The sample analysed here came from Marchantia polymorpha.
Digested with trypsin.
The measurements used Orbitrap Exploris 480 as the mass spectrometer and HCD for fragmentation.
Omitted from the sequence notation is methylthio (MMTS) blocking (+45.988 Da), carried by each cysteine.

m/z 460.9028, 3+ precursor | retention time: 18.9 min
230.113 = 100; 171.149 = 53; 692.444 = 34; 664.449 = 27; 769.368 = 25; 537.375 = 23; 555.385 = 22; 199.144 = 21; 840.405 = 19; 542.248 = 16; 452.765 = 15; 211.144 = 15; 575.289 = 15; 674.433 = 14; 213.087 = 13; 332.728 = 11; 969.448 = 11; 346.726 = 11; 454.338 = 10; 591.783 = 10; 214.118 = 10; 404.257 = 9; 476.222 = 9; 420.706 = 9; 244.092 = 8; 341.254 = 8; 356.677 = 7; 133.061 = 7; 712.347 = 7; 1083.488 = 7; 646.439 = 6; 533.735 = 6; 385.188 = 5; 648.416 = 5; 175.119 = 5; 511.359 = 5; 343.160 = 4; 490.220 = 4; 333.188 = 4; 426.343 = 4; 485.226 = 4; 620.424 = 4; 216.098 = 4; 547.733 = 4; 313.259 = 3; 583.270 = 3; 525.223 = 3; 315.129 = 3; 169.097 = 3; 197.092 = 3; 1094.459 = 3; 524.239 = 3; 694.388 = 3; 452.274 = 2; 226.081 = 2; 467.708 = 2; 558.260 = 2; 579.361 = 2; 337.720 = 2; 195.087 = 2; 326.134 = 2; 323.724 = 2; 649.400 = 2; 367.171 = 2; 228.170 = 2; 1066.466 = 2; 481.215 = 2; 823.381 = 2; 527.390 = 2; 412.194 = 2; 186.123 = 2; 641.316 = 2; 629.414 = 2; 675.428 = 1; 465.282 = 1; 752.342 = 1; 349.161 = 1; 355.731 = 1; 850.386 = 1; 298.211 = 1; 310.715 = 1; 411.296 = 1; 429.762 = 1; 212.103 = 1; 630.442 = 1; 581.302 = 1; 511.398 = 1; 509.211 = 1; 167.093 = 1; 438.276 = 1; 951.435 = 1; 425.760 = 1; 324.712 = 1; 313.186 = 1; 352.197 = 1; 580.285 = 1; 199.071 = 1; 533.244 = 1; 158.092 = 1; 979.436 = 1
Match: VVVNEAGHNQGTR
Confidence: 99%
Other possibilities: nothing close
Monoisotopic mass: 1379.6906 Da | Cleavages seen: 10 of 12 | Precursor neutral mass: 1379.687 Da | Peptide ends: one end was not made by the enzyme | Stretches of unproven order: N9-Q10, G11-T12
Matched peaks: y1-NH3 (158.092); a2 (171.149); y1 (175.119); b2 (199.144); b3 (298.211); VVN internal (313.186); NEA internal (315.129); y3 (333.188); VNE internal (343.160); y6(2+) (356.677); y7(2+) (385.188); y8-NH3(2+) (412.194); y8(2+) (420.706); y9-H2O(2+) (476.222); y9(2+) (485.226); y10-H2O(2+) (533.244); y10-NH3(2+) (533.735); y10(2+) (542.248); y5-NH3 (558.260); y5 (575.289); y11-NH3(2+) (583.270); y11(2+) (591.783); y12(2+) (641.316); y6 (712.347); y7-NH3 (752.342); y7 (769.368); y8-NH3 (823.381); y8 (840.405); y9-H2O (951.435); y9 (969.448); y10-NH3 (1066.466); y10 (1083.488)